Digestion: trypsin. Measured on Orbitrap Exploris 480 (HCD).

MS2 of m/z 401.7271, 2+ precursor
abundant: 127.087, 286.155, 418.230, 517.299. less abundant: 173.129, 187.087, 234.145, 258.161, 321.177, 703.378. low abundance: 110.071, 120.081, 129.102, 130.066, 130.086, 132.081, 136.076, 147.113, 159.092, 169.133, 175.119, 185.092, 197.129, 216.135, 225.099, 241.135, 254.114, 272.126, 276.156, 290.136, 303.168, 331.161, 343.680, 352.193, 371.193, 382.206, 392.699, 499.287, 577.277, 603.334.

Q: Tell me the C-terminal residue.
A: Lysine [K].

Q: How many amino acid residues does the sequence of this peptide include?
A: Length: 7 residues.

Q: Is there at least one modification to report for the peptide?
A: No, none.

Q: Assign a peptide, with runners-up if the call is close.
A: VWVPSSK (confidence 99%)

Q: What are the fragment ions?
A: 129.102 is y1-H2O; 130.086 is y1-NH3; 147.113 is y1; 159.092 is imm W; 169.133 is internal VP-CO; 185.092 is internal PS; 197.129 is internal VP; 216.135 is y2-H2O; 234.145 is y2; 254.114 is internal PSS-H2O; 258.161 is a2; 272.126 is internal PSS; 286.155 is b2; 303.168 is y3-H2O; 321.177 is y3; 343.680 is y6-NH3²⁺; 352.193 is y6²⁺; 371.193 is internal VPSS; 418.230 is y4; 499.287 is y5-H2O; 517.299 is y5; 703.378 is y6

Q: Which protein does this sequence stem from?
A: Myosin-9 (Myh9, Q8VDD5), residues 32 to 38.

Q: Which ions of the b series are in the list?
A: b2.

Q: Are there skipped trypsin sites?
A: No missed sites.